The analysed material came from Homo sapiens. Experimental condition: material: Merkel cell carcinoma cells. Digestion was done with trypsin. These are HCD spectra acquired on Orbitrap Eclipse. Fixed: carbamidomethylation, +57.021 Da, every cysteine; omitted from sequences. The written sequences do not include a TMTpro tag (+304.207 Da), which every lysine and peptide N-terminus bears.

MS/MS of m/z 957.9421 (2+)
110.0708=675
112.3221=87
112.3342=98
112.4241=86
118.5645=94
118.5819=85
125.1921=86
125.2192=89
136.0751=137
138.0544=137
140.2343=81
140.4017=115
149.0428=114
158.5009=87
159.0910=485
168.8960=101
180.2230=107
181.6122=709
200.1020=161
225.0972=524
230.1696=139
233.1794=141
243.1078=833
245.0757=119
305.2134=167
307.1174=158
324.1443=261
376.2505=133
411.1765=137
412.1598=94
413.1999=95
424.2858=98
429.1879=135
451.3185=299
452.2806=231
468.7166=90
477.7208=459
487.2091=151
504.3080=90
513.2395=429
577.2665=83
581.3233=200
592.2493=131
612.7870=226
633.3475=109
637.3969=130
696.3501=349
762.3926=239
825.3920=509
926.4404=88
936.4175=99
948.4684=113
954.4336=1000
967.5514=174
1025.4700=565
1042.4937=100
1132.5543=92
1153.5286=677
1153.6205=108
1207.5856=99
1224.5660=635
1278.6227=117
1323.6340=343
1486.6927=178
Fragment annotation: 243.1078 (y2 +HS); 429.1879 (y3 +W); 592.2493 (y4 +Y); 452.2806 (b1 +F); 581.3233 (b2 +E); 696.3501 (b3 +D); 825.3920 (b4 +E); 954.4336 (b5 +E); 1025.4700 (b6 +A); 1153.5286 (b7 +Q); 1224.5660 (b8 +A); 1323.6340 (b9 +V); 1486.6927 (b10 +Y); 225.0972 (y2-H2O); 411.1765 (y3-H2O); 936.4175 (b5-H2O); 424.2858 (a1); 926.4404 (a5); 200.1020 (AQ internal); 245.0757 (ED internal); 324.1443 (WH internal); 487.2091 (YWH internal); 110.0708 (immonium H); 136.0751 (immonium Y); 159.0910 (immonium W); 305.2134 (tag ion)
Assignment: FEDEEAQAVYWHS (confident, 99%)
Cleavages seen: 11 of 12 | Source protein: Threonine--tRNA ligase 1, cytoplasmic (TARS1, P26639) | Precursor neutral mass: 1913.870 Da